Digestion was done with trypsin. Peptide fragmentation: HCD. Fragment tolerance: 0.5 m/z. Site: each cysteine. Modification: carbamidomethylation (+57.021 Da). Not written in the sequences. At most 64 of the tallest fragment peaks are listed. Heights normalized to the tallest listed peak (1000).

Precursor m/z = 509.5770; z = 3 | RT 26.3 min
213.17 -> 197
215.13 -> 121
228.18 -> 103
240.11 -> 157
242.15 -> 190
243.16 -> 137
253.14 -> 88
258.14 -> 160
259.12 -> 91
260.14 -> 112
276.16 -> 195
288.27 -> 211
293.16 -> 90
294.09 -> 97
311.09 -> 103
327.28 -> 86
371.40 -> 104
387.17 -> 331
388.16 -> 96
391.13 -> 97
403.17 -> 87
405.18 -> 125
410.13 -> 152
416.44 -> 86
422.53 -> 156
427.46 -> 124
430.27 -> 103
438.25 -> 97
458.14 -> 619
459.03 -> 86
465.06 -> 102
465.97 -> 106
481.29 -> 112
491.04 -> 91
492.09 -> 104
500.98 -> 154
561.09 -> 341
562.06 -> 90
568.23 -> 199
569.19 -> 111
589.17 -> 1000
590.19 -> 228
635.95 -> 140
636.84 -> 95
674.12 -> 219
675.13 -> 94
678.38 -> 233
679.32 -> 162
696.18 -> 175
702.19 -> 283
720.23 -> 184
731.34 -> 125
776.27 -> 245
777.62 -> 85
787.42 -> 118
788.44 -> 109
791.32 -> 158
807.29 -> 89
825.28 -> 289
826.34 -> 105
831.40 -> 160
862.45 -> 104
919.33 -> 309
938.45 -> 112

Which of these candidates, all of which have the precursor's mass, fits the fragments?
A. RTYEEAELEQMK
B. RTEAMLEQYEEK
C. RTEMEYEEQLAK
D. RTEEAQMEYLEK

The answer is B, RTEAMLEQYEEK. The matched b and y ions number 4 for A, 14 for B, 5 for C and 4 for D.

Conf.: confident, 99%
Peak annotations: 240.11 = b2-H2O; 258.14 = b2; 276.16 = y2; 387.17 = b3; 405.18 = y3; 416.44 = b7++; 458.14 = b4; 459.03 = b4 isotope; 568.23 = y4; 589.17 = b5; 590.19 = b5 isotope; 696.18 = y5; 825.28 = y6; 826.34 = y6 isotope; 831.40 = b7; 938.45 = y7